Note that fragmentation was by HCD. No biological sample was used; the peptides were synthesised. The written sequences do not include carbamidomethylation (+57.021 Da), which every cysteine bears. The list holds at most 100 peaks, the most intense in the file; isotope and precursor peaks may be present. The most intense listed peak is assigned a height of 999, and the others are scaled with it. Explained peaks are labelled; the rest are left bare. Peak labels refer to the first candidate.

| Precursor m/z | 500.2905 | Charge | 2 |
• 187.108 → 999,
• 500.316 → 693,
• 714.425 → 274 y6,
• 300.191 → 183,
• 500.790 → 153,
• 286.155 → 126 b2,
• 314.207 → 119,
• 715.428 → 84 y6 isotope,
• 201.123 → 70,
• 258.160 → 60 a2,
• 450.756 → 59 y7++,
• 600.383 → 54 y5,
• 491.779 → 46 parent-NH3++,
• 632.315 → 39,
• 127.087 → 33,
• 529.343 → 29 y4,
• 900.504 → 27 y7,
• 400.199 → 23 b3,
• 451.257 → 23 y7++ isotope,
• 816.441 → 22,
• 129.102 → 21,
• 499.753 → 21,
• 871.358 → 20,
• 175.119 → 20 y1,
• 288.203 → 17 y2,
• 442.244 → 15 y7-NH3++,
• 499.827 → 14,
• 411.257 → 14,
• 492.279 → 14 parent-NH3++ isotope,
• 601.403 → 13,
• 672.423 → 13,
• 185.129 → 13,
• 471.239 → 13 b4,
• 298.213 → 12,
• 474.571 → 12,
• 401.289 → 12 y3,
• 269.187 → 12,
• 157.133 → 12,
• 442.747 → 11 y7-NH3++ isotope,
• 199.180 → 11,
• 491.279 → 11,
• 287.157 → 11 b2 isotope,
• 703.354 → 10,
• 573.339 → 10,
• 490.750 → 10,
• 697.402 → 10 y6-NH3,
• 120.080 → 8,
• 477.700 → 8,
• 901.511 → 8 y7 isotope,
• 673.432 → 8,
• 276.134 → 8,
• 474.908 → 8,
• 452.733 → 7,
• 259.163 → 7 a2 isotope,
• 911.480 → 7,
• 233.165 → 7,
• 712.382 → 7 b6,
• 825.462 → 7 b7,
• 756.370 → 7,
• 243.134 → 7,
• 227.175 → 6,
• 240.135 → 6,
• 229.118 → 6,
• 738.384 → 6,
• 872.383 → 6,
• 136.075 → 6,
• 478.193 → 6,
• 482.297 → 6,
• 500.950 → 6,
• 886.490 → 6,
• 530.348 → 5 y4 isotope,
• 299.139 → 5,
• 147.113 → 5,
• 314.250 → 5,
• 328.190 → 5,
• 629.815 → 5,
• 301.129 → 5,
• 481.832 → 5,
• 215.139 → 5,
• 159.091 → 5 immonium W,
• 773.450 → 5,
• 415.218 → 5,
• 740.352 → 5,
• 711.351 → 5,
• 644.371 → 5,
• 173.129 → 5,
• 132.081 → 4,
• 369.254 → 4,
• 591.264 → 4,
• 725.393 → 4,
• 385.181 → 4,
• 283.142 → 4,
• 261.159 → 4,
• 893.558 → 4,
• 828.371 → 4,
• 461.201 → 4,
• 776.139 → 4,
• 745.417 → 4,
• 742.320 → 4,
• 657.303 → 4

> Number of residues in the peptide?
It contains 8 residues.

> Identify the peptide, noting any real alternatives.
VWNAQLIR
Match confidence: 99%
Other contenders: -

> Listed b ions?
b2, b3, b4, b6 and b7.

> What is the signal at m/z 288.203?
m/z 288.203 is y2: the last 2 residues (IR), charge 1+.

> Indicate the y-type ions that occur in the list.
y1, y2, y3, y4, y5, y6 and y7.

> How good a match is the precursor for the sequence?
Error +0.3 ppm vs. calculated m/z 500.2904.